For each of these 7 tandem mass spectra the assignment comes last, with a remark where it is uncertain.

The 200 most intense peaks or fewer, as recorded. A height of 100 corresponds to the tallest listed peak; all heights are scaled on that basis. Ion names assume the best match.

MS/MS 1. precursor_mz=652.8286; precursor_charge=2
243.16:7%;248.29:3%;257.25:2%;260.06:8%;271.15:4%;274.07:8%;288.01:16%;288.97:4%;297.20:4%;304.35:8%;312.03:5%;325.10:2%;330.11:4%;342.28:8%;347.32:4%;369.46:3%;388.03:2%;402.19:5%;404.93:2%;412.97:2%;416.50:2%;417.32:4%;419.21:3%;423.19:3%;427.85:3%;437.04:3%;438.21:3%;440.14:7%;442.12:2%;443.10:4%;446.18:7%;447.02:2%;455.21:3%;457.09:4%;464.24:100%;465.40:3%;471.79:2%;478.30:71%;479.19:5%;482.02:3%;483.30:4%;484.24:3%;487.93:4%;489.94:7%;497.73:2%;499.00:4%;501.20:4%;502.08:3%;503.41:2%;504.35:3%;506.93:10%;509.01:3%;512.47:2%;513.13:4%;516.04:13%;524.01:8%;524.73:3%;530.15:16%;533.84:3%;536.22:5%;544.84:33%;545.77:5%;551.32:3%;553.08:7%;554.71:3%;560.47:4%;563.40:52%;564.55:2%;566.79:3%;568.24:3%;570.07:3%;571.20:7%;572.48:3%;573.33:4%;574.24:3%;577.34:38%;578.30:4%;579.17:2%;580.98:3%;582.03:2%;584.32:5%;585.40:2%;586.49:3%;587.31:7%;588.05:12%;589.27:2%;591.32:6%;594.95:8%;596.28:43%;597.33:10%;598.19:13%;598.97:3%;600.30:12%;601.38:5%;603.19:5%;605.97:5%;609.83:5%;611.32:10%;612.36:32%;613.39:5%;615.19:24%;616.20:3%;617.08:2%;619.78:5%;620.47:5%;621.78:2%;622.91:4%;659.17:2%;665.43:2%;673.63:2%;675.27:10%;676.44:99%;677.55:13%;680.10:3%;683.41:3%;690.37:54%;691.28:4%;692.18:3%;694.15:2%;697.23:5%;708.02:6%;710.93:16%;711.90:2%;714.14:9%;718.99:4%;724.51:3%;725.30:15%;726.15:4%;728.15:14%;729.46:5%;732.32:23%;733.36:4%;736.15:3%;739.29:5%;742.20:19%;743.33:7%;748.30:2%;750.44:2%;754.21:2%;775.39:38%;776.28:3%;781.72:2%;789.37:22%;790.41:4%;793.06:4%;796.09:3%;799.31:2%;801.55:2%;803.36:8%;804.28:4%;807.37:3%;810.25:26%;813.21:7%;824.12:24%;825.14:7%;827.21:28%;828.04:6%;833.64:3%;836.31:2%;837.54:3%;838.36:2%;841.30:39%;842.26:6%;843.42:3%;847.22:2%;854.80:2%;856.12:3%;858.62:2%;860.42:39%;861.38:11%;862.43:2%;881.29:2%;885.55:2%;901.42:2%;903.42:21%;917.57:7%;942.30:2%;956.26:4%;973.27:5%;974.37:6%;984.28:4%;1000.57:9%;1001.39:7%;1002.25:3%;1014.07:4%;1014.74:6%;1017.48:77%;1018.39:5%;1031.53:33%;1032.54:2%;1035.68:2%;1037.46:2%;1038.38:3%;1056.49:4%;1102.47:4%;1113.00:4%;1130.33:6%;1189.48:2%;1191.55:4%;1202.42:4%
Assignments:
| m/z | ion |
|---|---|
| 304.35 | y2 |
| 478.30 | y3 |
| 577.34 | y4 |
| 690.37 | y5 |
| 789.37 | y6 |
| 1031.53 | y8 |
| 1191.55 | y9 |
| 596.28 | y9++ |
| 274.07 | b2 |
| 516.04 | b4 |
| 615.19 | b5 |
| 728.15 | b6 |
| 827.21 | b7 |
| 598.19 | b5-NH3 |
| 479.19 | y3 M+1 |
| 578.30 | y4 M+1 |
| 616.20 | b5 M+1 |
| 691.28 | y5 M+1 |
| 790.41 | y6 M+1 |
| 828.04 | b7 M+1 |
| 1032.54 | y8 M+1 |
Top candidate: IC[Carbamidomethyl]NQVLVC[Propionamide]ER
Match confidence: 0.90
Close rivals: none
Modified residues: carbamidomethylation on C2 and propionamide on C8 | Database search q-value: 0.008 | Protein's organism: Mus musculus | Measured neutral mass: 1303.643 Da | Residues whose order the peaks leave open: N3-Q4, E9-R10

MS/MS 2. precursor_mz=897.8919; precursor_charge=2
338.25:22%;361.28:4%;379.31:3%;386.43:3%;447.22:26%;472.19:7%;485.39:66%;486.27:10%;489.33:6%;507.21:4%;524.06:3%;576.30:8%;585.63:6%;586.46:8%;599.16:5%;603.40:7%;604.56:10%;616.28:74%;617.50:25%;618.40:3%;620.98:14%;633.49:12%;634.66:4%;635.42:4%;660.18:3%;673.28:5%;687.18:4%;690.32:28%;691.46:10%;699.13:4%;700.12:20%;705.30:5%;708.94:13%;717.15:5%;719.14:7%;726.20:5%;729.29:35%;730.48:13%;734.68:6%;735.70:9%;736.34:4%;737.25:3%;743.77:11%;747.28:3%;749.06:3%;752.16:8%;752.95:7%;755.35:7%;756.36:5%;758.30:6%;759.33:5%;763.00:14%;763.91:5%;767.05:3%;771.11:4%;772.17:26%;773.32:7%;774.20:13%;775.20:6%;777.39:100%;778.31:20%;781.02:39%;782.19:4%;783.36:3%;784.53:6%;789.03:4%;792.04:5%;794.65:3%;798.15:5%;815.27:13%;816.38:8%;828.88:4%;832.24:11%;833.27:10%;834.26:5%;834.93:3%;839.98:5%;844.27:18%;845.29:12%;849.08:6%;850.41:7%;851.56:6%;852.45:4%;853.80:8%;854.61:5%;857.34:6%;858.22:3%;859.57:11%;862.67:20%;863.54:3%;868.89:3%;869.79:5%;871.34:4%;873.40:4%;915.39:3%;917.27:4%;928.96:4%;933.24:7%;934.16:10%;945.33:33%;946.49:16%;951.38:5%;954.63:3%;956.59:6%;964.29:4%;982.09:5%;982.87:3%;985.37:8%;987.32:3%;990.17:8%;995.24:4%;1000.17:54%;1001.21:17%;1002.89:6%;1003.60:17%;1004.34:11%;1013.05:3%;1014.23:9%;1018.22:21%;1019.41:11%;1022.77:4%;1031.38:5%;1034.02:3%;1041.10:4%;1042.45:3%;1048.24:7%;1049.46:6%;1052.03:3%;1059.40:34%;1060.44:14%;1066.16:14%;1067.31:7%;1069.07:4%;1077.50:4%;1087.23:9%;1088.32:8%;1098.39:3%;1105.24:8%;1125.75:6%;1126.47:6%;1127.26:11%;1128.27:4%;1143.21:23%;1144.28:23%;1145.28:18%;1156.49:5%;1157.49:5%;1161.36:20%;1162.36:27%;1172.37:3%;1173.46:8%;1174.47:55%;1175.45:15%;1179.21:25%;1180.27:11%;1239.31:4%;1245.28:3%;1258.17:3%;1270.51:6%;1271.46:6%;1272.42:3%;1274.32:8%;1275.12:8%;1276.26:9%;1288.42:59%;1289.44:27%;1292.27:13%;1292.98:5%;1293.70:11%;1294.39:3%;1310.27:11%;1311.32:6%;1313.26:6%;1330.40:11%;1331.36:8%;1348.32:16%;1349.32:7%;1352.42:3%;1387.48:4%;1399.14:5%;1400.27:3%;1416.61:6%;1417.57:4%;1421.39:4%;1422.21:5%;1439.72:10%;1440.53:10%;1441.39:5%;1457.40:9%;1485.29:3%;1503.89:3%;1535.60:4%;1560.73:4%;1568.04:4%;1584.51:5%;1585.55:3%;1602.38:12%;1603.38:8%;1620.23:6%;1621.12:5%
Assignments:
| m/z | ion |
|---|---|
| 338.25 | y2 |
| 485.39 | y3 |
| 616.28 | y4 |
| 729.29 | y5 |
| 844.27 | y6 |
| 945.33 | y7 |
| 1059.40 | y8 |
| 1174.47 | y9 |
| 1288.42 | y10 |
| 1416.61 | y11 |
| 708.94 | y11++ |
| 781.02 | y13++ |
| 507.21 | b5 |
| 620.98 | b6 |
| 736.34 | b7 |
| 951.38 | b9 |
| 1066.16 | b10 |
| 1179.21 | b11 |
| 1310.27 | b12 |
| 1457.40 | b13 |
| 1270.51 | y10-H2O |
| 719.14 | b7-NH3 |
| 832.24 | b8-H2O |
| 933.24 | b9-H2O |
| 1161.36 | b11-H2O |
| 1162.36 | b11-NH3 |
| 486.27 | y3 M+1 |
| 730.48 | y5 M+1 |
| 845.29 | y6 M+1 |
| 946.49 | y7 M+1 |
| 1060.44 | y8 M+1 |
| 1067.31 | b10 M+1 |
| 1175.45 | y9 M+1 |
| 1180.27 | b11 M+1 |
| 1289.44 | y10 M+1 |
| 1311.32 | b12 M+1 |
| 1417.57 | y11 M+1 |
Top candidate: SFGSQNN[Deamidated]NTDIMFYR
Match confidence: 0.50
Close rivals: SFGSQNNN[Deamidated]TDIMFYR 0.35
Same sequence; the site is what is uncertain.
Protein's organism: Mus musculus | Measured neutral mass: 1793.769 Da

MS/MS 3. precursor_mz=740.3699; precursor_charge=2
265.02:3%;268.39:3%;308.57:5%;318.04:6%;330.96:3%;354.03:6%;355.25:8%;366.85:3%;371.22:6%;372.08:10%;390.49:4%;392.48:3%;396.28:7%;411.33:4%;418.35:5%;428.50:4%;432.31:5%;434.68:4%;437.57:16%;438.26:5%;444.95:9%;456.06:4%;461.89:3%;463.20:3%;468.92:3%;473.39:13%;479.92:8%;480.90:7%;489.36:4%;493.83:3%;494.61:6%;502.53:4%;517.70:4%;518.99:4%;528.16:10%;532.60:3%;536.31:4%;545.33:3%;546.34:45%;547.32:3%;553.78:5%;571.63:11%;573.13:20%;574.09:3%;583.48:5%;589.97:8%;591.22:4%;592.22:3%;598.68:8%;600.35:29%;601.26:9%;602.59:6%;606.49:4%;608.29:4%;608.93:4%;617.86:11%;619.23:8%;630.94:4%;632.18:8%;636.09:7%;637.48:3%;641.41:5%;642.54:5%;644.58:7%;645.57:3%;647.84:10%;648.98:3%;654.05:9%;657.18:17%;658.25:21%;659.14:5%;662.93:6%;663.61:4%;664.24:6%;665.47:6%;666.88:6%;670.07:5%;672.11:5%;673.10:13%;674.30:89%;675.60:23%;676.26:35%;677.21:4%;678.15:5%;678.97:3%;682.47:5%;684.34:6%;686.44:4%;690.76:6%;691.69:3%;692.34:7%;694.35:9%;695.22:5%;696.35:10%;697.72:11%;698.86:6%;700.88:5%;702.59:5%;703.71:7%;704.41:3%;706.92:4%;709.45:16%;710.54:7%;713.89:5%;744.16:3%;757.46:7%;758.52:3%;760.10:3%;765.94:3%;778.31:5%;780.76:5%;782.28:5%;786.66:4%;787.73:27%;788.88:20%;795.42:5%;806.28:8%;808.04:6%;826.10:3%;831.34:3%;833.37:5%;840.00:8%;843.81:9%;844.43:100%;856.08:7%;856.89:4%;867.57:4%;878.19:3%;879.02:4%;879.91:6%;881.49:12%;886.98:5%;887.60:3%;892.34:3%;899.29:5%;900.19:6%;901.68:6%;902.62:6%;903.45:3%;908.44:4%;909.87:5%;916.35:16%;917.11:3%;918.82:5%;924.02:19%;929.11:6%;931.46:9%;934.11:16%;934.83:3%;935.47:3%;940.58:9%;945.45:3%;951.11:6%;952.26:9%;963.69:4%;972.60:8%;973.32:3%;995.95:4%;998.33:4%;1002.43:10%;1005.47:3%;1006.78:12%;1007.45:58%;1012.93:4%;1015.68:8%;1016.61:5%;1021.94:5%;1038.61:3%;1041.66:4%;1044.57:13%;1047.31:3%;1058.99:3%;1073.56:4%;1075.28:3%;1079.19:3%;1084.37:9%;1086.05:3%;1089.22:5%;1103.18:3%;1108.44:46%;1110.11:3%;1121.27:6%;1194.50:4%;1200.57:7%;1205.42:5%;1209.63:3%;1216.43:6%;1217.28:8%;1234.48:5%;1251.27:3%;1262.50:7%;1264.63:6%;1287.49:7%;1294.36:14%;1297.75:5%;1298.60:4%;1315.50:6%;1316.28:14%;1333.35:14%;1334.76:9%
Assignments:
| m/z | ion |
|---|---|
| 546.34 | y4 |
| 674.30 | y5 |
| 844.43 | y7 |
| 1007.45 | y8 |
| 1108.44 | y9 |
| 1294.36 | y10 |
| 647.84 | y10++ |
| 372.08 | b3 |
| 473.39 | b4 |
| 806.28 | b7 |
| 1234.48 | b10 |
| 528.16 | y4-H2O |
| 657.18 | y5-NH3 |
| 619.23 | b5-NH3 |
| 916.35 | b8-H2O |
| 1044.57 | b9-H2O |
| 676.26 | y11++ or b6-NH3 |
| 547.32 | y4 M+1 |
Top candidate: QGWTYGIQQD[Carbamidomethyl]VK
Match confidence: 0.75
Close rivals: none
Measured neutral mass: 1478.725 Da

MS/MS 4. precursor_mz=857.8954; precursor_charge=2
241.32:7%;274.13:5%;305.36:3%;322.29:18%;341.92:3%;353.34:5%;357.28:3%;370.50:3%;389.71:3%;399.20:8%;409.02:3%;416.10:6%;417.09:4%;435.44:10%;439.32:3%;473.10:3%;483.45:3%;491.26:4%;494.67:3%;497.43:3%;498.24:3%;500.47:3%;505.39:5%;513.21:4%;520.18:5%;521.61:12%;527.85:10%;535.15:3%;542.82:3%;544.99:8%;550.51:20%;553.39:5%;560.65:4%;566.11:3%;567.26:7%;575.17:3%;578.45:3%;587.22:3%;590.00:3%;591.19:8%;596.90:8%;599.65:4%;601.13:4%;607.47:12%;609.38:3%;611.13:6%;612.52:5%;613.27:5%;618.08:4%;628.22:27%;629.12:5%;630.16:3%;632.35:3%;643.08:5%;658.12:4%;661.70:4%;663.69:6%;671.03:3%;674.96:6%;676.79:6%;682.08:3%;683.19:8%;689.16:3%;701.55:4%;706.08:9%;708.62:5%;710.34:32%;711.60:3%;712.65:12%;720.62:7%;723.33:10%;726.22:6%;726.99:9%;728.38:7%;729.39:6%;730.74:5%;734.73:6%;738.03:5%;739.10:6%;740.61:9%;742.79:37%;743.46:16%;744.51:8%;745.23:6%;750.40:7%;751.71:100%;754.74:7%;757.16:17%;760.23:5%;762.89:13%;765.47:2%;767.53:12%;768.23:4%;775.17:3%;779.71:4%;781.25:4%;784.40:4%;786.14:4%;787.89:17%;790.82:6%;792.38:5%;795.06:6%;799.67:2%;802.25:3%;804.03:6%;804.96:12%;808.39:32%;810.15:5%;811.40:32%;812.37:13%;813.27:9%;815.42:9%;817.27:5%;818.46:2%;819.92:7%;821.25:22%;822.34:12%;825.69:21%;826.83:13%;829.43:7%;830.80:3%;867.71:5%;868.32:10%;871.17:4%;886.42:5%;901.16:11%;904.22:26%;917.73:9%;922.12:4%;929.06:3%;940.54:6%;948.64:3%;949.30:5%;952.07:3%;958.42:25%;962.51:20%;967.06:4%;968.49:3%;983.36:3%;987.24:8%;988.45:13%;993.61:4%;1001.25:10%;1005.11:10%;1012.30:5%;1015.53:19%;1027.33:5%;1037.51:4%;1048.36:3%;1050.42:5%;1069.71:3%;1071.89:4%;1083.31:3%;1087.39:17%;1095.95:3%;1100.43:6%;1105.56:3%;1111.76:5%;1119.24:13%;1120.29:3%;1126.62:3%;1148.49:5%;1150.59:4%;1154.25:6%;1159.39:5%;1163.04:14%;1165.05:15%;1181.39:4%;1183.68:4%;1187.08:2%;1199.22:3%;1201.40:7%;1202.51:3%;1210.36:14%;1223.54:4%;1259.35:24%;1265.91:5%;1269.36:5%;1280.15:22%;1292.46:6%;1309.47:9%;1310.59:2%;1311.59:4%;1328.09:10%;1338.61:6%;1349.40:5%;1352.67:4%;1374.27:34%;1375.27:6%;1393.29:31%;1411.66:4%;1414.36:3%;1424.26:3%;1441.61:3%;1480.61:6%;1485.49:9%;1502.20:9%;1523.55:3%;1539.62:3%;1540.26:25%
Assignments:
| m/z | ion |
|---|---|
| 710.34 | y5 |
| 811.40 | y6 |
| 958.42 | y7 |
| 1087.39 | y8 |
| 1259.35 | y9 |
| 1374.27 | y10 |
| 751.71 | y11++ |
| 808.39 | y12++ |
| 628.22 | b5 |
| 757.16 | b6 |
| 904.22 | b7 |
| 1005.11 | b8 |
| 1393.29 | b11 |
| 1485.49 | y11-NH3 |
| 742.79 | y11-H2O++ |
| 611.13 | b5-NH3 |
| 987.24 | b8-H2O |
| 629.12 | b5 M+1 |
| 812.37 | y6 M+1 |
| 1375.27 | y10 M+1 |
Top candidate: VLQDD[Carbamidomethyl]EFTC[Carbamidomethyl]DLFR
Match confidence: 0.65
Close rivals: VLQD[Carbamidomethyl]DEFTC[Carbamidomethyl]DLFR 0.05
Same sequence; the site is what is uncertain.
Measured neutral mass: 1713.776 Da

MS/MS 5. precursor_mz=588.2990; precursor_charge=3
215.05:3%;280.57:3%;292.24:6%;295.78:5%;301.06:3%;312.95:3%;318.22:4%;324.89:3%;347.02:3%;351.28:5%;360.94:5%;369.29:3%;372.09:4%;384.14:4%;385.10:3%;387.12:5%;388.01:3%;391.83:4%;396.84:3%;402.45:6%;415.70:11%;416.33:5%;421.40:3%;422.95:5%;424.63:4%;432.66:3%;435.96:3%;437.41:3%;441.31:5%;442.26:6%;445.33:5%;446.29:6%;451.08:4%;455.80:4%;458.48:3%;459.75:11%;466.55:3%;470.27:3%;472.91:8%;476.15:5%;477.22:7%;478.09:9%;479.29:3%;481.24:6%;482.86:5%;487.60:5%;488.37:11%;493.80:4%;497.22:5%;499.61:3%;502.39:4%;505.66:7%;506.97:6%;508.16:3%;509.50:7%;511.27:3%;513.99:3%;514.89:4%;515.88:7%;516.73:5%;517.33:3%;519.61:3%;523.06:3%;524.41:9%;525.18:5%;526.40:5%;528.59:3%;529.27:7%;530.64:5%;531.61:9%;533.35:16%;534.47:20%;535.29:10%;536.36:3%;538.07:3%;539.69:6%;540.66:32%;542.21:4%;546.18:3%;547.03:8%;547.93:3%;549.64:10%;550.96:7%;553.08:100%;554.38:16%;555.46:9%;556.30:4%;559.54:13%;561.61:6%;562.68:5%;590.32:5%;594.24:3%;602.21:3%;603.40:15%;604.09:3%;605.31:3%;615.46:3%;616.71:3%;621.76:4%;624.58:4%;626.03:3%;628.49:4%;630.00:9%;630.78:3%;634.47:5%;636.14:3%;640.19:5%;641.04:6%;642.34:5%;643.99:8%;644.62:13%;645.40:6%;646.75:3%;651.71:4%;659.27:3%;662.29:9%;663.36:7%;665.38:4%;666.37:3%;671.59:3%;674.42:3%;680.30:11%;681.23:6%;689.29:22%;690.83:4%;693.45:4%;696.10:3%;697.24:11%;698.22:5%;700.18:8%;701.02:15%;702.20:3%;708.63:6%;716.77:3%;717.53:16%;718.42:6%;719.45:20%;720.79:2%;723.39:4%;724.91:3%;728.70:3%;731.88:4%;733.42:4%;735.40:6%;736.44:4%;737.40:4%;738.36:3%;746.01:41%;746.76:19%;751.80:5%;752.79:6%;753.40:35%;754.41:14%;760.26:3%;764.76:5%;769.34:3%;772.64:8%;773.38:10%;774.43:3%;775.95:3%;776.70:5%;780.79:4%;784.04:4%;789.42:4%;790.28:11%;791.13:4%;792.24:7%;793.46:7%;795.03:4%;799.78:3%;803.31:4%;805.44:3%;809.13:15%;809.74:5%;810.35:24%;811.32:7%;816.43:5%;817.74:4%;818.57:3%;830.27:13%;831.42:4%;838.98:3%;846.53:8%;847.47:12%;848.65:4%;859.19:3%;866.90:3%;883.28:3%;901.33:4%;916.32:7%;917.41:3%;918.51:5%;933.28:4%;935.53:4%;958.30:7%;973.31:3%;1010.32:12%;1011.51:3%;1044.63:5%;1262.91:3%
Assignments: no assignments
Top candidate: unassigned
Measured neutral mass: 1761.875 Da

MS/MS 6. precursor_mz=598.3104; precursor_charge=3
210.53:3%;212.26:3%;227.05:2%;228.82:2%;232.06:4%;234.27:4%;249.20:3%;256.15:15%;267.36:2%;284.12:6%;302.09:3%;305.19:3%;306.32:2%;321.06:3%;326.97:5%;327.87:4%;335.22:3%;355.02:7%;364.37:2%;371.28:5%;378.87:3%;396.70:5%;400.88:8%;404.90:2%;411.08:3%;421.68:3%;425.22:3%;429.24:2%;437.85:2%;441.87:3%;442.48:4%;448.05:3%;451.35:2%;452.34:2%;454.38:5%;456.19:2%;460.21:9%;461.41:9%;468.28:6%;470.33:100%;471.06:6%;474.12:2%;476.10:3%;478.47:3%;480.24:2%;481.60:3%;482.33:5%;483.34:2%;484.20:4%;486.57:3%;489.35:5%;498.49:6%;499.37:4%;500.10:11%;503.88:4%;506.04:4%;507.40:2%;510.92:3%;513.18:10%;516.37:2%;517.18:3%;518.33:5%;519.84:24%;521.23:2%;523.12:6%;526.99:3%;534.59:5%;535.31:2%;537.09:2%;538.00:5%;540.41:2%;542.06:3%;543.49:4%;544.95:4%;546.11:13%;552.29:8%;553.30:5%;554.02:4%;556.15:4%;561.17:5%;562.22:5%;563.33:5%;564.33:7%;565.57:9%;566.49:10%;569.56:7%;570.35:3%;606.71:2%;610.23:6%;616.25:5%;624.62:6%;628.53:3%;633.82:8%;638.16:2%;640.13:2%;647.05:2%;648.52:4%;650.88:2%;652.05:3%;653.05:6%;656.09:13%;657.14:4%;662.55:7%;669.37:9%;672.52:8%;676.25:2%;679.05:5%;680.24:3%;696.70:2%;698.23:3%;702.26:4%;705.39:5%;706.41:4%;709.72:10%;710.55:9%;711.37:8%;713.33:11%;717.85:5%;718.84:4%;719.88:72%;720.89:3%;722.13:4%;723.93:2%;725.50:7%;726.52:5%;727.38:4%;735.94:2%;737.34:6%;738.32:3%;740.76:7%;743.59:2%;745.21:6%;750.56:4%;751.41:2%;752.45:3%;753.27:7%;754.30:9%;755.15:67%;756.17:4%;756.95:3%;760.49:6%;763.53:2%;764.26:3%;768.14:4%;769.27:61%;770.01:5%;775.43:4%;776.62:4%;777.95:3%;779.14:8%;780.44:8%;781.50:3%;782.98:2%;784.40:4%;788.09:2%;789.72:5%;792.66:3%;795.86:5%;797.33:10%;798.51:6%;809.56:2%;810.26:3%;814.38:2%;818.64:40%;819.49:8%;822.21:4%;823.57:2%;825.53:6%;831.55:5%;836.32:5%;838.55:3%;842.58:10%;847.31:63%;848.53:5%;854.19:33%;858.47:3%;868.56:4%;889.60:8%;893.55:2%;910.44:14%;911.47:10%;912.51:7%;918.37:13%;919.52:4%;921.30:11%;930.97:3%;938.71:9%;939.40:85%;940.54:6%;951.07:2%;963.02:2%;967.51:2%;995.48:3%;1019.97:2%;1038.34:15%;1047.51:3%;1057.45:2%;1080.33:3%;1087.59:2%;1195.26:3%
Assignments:
| m/z | ion |
|---|---|
| 713.33 | y6 |
| 842.58 | y7 |
| 939.40 | y8 |
| 1038.34 | y9 |
| 519.84 | y9++ |
| 719.88 | y12++ |
| 769.27 | y13++ |
| 818.64 | y14++ |
| 847.31 | y15++ |
| 565.57 | y15+++ |
| 256.15 | b3 |
| 656.09 | b6 |
| 755.15 | b7 |
| 854.19 | b8 |
| 470.33 | y4 or y8++ |
| 657.14 | b6 M+1 |
| 756.17 | b7 M+1 |
| 940.54 | y8 M+1 |
Top candidate: VGVVD[Carbamidomethyl]EVVPEDQVHSK
Match confidence: 0.55
Close rivals: VGVVDE[Carbamidomethyl]VVPEDQVHSK 0.20
Same sequence; the site is what is uncertain.
Measured neutral mass: 1791.909 Da

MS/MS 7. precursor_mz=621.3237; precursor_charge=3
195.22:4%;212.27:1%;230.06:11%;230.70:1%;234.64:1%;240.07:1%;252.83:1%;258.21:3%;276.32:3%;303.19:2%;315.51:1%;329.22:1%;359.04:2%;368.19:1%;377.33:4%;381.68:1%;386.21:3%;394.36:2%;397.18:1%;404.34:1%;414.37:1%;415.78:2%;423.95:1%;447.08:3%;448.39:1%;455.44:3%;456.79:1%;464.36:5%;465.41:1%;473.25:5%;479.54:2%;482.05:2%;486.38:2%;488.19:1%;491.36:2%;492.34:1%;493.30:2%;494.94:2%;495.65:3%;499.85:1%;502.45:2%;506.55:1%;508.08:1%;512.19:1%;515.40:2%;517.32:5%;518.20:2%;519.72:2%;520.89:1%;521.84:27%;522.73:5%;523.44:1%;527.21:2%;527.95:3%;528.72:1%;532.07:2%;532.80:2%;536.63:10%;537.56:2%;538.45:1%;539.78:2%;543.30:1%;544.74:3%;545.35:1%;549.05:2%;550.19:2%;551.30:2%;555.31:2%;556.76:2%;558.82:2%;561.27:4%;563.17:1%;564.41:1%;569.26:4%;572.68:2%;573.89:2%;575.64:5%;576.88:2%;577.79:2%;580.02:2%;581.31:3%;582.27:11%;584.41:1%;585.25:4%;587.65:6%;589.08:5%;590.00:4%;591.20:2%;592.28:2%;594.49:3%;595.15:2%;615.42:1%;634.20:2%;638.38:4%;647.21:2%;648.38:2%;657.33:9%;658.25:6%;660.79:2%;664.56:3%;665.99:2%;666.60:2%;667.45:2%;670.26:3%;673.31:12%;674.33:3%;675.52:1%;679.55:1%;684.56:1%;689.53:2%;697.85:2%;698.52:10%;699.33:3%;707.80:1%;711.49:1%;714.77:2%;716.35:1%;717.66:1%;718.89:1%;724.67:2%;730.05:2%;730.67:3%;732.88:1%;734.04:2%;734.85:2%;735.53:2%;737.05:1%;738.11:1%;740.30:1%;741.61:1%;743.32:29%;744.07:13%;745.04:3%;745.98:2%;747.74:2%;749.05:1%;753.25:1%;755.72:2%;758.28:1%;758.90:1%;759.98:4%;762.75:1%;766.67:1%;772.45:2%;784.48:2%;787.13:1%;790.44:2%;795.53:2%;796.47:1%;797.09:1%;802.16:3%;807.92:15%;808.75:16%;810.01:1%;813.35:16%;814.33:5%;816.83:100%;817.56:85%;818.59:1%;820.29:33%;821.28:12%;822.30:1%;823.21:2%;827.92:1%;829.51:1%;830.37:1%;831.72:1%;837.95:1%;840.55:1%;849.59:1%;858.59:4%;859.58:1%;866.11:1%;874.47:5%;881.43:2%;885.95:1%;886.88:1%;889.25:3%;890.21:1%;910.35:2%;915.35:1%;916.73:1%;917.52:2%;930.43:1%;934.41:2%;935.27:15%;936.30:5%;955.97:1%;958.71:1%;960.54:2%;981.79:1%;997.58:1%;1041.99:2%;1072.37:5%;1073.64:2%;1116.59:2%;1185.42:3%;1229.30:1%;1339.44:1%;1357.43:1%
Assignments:
| m/z | ion |
|---|---|
| 517.32 | y4 |
| 673.31 | y6 |
| 820.29 | y7 |
| 935.27 | y8 |
| 1072.37 | y9 |
| 536.63 | y9++ |
| 1185.42 | y10 |
| 657.33 | y11++ |
| 714.77 | y12++ |
| 743.32 | y13++ |
| 816.83 | y14++ |
| 230.06 | b2 |
| 790.44 | b7 |
| 464.36 | b8++ |
| 521.84 | b9++ |
| 730.05 | b13++ |
| 858.59 | b15++ |
| 807.92 | y14-H2O++ |
| 518.20 | y4 M+1 |
| 674.33 | y6 M+1 |
| 821.28 | y7 M+1 |
| 936.30 | y8 M+1 |
Top candidate: TQFGDKIHN[Deamidated]FGVIQEK
Match confidence: 0.95
Close rivals: none
Modified residues: deamidation on N9 | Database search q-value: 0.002 | Protein's organism: Mus musculus | Measured neutral mass: 1860.949 Da | Residues whose order the peaks leave open: T1-Q2, G11-V12, Q14-E15

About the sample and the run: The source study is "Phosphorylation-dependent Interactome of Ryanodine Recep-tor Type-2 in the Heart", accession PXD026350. Sample origin: Mus musculus. The study maps proteins that bind the cardiac ryanodine receptor RyR2 in mouse ventricles and asks how phosphorylation at serine 2814 changes these interactions. Wild-type ventricular lysates were pulled down with anti-RyR2 antibody, IgG isotype control or beads only. Parallel anti-RyR2 pull-downs were done from wild-type, S2814A (non-phosphorylatable) and S2814D (phosphomimetic) knock-in mice. Digestion enzyme: trypsin. Spectra were acquired by CID fragmentation; the instrument was LTQ Orbitrap Discovery. Fragment m/z values are accurate only to about 0.5.